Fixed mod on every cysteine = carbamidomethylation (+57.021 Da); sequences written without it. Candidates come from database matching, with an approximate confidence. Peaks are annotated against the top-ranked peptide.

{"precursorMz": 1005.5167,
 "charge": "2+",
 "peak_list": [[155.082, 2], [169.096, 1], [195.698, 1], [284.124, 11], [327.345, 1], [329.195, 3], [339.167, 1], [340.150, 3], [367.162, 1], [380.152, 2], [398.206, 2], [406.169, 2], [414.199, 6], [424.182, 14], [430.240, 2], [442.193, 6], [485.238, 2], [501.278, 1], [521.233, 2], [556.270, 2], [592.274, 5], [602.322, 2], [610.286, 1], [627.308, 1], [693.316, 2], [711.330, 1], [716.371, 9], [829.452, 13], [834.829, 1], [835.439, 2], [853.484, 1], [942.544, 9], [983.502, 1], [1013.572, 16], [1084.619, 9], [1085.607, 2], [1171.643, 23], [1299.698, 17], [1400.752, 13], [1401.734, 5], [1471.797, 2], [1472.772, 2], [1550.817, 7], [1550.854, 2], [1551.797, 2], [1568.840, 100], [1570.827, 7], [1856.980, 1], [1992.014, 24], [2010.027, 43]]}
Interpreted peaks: 329.195 is y3 +GPR; 430.240 is y4 +T; 501.278 is y5 +A; 602.322 is y6 +T; 716.371 is y7 +N; 829.452 is y8 +L; 942.544 is y9 +L; 1013.572 is y10 +A; 1084.619 is y11 +A; 1171.643 is y12 +S; 1299.698 is y13 +Q; 1400.752 is y14 +T; 1471.797 is y15 +A; 1568.840 is y16 +P; 835.439 is y17++ +T; 155.082 is b2 +GP; 284.124 is b3 +E; 442.193 is b5 +GT; 610.286 is b7 +PA; 711.330 is b8 +T; 1550.817 is y16-H2O; 1551.797 is y16-NH3; 424.182 is b5-H2O; 521.233 is b6-H2O; 592.274 is b7-H2O; 693.316 is b8-H2O; 414.199 is a5; 2010.027 is p; 169.096 is internal-PA; 398.206 is internal-PATQ; 485.238 is internal-PATQS; 556.270 is internal-PATQSA
What it could be:
1. GPEGTPATQSAALLNTATGPR (firm)
Chemical formula: C84H140N26O31
Precursor mass error: +0.5 ppm
Matched intensity: 85%
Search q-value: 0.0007
Protein match: ER membrane protein complex subunit 1 (SMACR_01299, A0A8S8ZUR7)
Protein positions: 585-605
Species: Sordaria macrospora
Measured neutral mass: 2009.019 Da
Order not fixed by the main ion series: G1-P2, G19-R21

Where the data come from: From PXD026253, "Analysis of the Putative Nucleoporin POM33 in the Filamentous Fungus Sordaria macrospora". The sample is from Sordaria macrospora. Experimental condition: material: mycelium; medium: biomalt maize medium (BMM), liquid; time: 3 days growth; extract: anti-TagRFP-T pulldown, in-gel tryptic digest. The enzyme used for digestion was trypsin. The peptides were measured on Q Exactive HF. The software merged each recognised isotope cluster into one peak at charge 1.